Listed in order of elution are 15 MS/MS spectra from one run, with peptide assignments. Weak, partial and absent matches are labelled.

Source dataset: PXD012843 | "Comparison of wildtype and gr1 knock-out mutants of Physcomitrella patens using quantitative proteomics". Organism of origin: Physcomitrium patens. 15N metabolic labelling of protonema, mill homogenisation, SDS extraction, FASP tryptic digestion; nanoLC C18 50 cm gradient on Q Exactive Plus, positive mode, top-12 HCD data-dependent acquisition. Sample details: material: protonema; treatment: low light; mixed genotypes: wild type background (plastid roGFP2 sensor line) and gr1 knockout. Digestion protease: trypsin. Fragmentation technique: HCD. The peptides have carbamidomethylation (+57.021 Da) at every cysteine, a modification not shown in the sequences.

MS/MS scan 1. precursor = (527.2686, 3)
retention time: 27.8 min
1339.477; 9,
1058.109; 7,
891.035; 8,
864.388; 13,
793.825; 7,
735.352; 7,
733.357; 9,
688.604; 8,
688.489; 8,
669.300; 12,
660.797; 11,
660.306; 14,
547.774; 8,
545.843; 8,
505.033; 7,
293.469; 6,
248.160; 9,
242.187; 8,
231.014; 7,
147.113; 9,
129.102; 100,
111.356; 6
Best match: LKEDTKEDAETATK selected as M+1 [very likely]
Theoretical neutral mass: 1577.7784 Da
Cleavages seen: 6 of 13
Protein's organism: Physcomitrium patens
Peaks accounted for: 129.102 -> y1-18, 660.306 -> y12-18^2+, 864.388 -> y8, 669.300 -> y12^2+, 660.797 -> y12-17^2+, 248.160 -> y2, 733.357 -> y13^2+, 147.113 -> y1, 242.187 -> b2, 735.352 -> y7

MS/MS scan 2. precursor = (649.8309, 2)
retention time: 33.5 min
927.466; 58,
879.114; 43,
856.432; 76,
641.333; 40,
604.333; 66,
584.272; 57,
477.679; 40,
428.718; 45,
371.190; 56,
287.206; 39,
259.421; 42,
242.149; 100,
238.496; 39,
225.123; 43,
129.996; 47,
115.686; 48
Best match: LQEAHDAGTTVR selected as M+1 [very likely]
Theoretical neutral mass: 1296.6422 Da
Cleavages seen: 4 of 11
Protein's organism: Physcomitrium patens
Peaks accounted for: 242.149 -> b2, 856.432 -> y8, 604.333 -> y6, 927.466 -> y9, 584.272 -> y11-17^2+, 371.190 -> b3, 428.718 -> y8^2+, 225.123 -> b2-17

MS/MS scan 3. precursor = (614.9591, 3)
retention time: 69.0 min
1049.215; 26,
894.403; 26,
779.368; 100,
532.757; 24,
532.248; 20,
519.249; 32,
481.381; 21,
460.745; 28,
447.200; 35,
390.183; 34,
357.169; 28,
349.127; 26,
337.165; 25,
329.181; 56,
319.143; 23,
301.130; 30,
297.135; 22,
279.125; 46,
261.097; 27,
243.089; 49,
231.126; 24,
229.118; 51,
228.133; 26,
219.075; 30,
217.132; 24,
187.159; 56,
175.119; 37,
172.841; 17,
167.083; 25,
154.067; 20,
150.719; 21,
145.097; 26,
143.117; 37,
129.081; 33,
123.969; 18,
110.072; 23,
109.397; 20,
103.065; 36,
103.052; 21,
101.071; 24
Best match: GLGM[Oxidation]HVISHDPYASADR selected as M+1 [likely]
Peaks accounted for: 779.368 -> y7, 175.119 -> y1, 143.117 -> a2, 390.183 -> y7^2+, 519.249 -> y5, 894.403 -> y8, 228.133 -> b3, 110.072 -> imm H, 532.248 -> b10^2+

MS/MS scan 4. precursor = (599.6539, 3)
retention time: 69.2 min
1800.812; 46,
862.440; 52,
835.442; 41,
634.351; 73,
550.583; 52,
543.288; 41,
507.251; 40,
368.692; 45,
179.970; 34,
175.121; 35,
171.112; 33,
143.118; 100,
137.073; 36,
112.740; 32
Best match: AVQAHQTVVNNPYVQK selected as M+1 [very likely]
Theoretical neutral mass: 1794.9377 Da
Cleavages seen: 5 of 15
Protein's organism: Physcomitrium patens
Peaks accounted for: 143.118 -> a2, 634.351 -> y5, 862.440 -> y7, 368.692 -> b7^2+, 835.442 -> b8, 171.112 -> b2

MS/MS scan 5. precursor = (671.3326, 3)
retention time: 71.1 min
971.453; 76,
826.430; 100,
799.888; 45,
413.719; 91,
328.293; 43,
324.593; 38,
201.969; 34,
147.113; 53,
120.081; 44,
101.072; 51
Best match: KAAAAADDADAVDPPTTPGEK selected as M+1 [toss-up]
Peaks accounted for: 826.430 -> y8, 413.719 -> y8^2+, 971.453 -> b11, 147.113 -> y1

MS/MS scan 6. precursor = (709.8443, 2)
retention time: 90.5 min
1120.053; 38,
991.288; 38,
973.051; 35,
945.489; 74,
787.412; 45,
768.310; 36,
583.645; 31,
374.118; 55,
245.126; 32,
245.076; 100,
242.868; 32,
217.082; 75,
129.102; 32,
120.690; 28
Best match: DEEVSAPVVEESK selected as M+1 [very likely]
Theoretical neutral mass: 1416.6620 Da
Cleavages seen: 4 of 12
Protein's organism: Physcomitrium patens
Peaks accounted for: 245.076 -> b2, 217.082 -> a2, 945.489 -> y9, 374.118 -> b3, 787.412 -> y7, 129.102 -> y1-18

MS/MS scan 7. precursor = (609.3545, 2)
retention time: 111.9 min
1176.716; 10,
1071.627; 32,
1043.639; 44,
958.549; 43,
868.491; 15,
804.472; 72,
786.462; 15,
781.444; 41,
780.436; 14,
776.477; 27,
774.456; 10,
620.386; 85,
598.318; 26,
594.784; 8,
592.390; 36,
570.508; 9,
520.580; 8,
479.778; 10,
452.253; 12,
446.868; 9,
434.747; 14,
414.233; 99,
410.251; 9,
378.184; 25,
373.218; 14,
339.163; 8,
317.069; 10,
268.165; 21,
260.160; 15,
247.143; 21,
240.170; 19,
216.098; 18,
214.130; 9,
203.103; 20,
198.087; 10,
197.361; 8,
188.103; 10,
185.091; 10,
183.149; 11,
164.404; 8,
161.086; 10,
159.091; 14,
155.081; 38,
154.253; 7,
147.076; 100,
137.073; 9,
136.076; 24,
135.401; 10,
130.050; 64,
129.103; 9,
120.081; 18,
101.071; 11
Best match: GRPVPIPSPGIQ [near certain]
Theoretical neutral mass: 1216.6928 Da
Cleavages seen: 6 of 11
Protein's organism: Physcomitrium patens
Termini: one end was not made by the enzyme
Peaks accounted for: 147.076 -> y1, 414.233 -> y4, 620.386 -> b6, 804.472 -> b8, 130.050 -> y1-17, 1043.639 -> a11, 958.549 -> b10, 155.081 -> internal-PG, 592.390 -> a6, 1071.627 -> b11, 776.477 -> a8, 598.318 -> y6, 268.165 -> internal-PGI, 786.462 -> b8-18, 260.160 -> y2, 452.253 -> internal-PSPGI, 101.071 -> imm Q, 185.091 -> internal-PS, 479.778 -> b10^2+, 214.130 -> b2, 410.251 -> b4, 339.163 -> internal-PSPG

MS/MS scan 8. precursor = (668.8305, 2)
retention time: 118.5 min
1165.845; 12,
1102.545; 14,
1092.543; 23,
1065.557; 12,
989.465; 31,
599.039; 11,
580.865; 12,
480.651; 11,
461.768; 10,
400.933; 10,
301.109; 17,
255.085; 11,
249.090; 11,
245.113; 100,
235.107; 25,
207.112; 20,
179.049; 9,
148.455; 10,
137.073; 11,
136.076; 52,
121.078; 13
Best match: YALNERPFTPE [likely]
Peaks accounted for: 245.113 -> y2, 136.076 -> imm Y, 989.465 -> y8, 235.107 -> b2, 1092.543 -> b9, 207.112 -> a2, 1102.545 -> y9

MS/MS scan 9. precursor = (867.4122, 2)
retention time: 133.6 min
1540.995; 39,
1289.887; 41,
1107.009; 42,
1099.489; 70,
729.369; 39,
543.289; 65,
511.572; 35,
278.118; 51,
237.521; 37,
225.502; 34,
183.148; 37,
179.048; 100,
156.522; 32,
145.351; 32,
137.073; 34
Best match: RGETVPEDSAGPIFVC [very likely]
Theoretical neutral mass: 1732.8090 Da
Cleavages seen: 4 of 15
Protein's organism: Physcomitrium patens
Termini: one end was not made by the enzyme
Peaks accounted for: 179.048 -> y1, 1099.489 -> b11, 543.289 -> b5, 278.118 -> y2

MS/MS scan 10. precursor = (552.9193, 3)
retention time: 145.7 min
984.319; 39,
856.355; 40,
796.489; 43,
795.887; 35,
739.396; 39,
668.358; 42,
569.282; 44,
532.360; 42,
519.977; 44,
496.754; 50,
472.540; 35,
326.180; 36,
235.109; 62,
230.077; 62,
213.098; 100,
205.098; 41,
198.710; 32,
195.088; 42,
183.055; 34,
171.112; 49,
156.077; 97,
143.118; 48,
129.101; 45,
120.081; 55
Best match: AGAM[Oxidation]DNGDGIAVGWLGH [very likely]
Theoretical neutral mass: 1655.7362 Da
Cleavages seen: 6 of 16
Protein's organism: Physcomitrium patens
Termini: one end was not made by the enzyme
Peaks accounted for: 213.098 -> y2, 156.077 -> y1, 230.077 -> internal-GDG, 569.282 -> y5, 195.088 -> y2-18, 668.358 -> y6, 739.396 -> y7, 326.180 -> y3

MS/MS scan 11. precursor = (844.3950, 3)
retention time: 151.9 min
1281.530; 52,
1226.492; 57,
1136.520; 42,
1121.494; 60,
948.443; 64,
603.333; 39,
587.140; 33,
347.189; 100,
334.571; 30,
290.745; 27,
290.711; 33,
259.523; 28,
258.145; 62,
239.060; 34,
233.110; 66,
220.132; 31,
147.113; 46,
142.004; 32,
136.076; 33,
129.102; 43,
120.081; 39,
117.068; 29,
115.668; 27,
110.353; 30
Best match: SGLLTSADYNNLCQCETLDDIK selected as M+1 [very likely]
Theoretical neutral mass: 2529.1363 Da
Cleavages seen: 5 of 21
Protein's organism: Physcomitrium patens
Peaks accounted for: 258.145 -> b3, 1281.530 -> y10, 147.113 -> y1, 129.102 -> y1-18, 1136.520 -> b11, 603.333 -> y5, 136.076 -> imm Y, 117.068 -> a2

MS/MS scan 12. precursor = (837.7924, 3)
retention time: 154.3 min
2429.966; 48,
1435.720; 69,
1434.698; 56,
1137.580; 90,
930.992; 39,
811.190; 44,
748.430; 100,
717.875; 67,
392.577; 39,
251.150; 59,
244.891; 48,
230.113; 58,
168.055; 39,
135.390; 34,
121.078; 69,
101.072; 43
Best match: LHLGEVVVTQPTVGSNVEELVYK selected as M+1 [toss-up]
Peaks accounted for: 748.430 -> b7, 1137.580 -> y10, 717.875 -> y13^2+, 251.150 -> b2, 101.072 -> imm Q

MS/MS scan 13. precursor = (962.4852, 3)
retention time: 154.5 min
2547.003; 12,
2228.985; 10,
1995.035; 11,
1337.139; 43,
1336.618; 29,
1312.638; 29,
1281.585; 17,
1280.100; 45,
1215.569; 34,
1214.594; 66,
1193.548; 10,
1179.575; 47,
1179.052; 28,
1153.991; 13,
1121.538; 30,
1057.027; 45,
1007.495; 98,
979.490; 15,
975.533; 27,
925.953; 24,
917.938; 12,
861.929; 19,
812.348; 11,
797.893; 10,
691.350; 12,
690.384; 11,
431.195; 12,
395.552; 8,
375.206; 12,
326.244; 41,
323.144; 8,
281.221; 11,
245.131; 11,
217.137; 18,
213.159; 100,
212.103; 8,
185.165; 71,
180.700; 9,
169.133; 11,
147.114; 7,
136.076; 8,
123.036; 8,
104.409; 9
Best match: IVLMADEVYQQNVYQDERPFISAR selected as M+1 [near certain]
Theoretical neutral mass: 2883.4225 Da
Cleavages seen: 13 of 23
Peaks accounted for: 213.159 -> b2, 1007.495 -> y16^2+, 185.165 -> a2, 1214.594 -> y20^2+, 1057.027 -> y17^2+, 1280.100 -> y21^2+, 326.244 -> b3, 1121.538 -> y18^2+, 1336.618 -> y22^2+, 1179.052 -> y19^2+, 975.533 -> y8, 925.953 -> y15^2+, 861.929 -> y14^2+, 217.137 -> internal-LM-28, 691.350 -> y11^2+, 431.195 -> internal-LMAD, 245.131 -> internal-LM, 690.384 -> y6, 797.893 -> y13^2+, 136.076 -> imm Y

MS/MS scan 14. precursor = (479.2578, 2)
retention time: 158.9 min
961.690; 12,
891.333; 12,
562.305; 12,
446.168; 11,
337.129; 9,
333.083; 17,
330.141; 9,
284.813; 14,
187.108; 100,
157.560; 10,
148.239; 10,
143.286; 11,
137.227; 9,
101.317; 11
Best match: GCDLVIIPA [likely]
Peaks accounted for: 187.108 -> y2, 333.083 -> b3, 446.168 -> b4

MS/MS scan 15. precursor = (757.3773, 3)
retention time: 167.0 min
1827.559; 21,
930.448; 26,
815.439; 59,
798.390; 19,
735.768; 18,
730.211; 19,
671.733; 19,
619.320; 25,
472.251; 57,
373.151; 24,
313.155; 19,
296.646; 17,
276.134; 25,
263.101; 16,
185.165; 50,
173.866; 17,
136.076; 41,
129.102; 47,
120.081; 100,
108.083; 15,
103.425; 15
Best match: WADIINPGCVNVDPVFPNNK selected as M+1 [toss-up]
Peaks accounted for: 120.081 -> imm F, 815.439 -> y7, 472.251 -> y4, 129.102 -> y1-18, 619.320 -> y5, 373.151 -> b3